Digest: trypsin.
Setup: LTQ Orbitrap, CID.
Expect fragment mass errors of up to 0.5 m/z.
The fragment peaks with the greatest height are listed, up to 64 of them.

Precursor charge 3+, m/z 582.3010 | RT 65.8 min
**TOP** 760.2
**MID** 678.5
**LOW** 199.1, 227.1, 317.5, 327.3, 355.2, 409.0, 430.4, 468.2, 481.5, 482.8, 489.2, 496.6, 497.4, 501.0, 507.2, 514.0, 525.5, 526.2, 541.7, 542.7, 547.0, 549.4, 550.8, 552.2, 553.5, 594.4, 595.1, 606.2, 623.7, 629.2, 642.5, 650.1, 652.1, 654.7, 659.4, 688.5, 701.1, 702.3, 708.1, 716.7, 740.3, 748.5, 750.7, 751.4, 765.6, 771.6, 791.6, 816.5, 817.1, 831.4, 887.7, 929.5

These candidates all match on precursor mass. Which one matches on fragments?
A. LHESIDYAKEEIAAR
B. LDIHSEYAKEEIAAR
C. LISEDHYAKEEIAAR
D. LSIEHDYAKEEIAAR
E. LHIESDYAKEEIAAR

C fits best.

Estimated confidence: 99%
Labelled peaks: y6 at 688.5; y11++ at 652.1; y13++ at 760.2; y13+++ at 507.2; b13++ at 750.7